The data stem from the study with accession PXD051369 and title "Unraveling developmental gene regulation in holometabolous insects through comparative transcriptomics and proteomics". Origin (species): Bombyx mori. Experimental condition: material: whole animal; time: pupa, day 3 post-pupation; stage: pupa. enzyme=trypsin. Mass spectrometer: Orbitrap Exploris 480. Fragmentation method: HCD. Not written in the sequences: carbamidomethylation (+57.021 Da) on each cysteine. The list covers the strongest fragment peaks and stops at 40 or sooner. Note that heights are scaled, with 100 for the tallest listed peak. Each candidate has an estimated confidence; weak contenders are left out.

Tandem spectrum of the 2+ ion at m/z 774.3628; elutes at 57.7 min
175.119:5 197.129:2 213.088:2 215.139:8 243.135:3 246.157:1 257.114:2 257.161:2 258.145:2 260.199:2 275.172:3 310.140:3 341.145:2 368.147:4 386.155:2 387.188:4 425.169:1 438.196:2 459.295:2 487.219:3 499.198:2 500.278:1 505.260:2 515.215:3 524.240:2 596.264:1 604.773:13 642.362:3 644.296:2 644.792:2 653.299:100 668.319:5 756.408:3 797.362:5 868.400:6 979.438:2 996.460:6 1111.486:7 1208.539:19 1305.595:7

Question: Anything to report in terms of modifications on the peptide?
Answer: No, none.

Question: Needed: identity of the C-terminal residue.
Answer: Arginine, R.

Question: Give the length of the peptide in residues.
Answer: The peptide has 13 residues.

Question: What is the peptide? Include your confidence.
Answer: ELPPDQAEYCVAR (99%)

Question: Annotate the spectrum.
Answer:
653.30 y11²⁺
1208.54 y10
604.77 y10²⁺
215.14 a2
1305.60 y11
1111.49 y9
868.40 y7
996.46 y8
175.12 y1
797.36 y6
668.32 y5
243.14 b2
310.14 internal PPD
213.09 internal PD
438.20 internal PPDQ
505.26 y4
644.79 y11-NH3²⁺
341.15 internal PDQ
979.44 y8-NH3
644.30 y11-H2O²⁺
596.26 y10-NH3²⁺
246.16 y2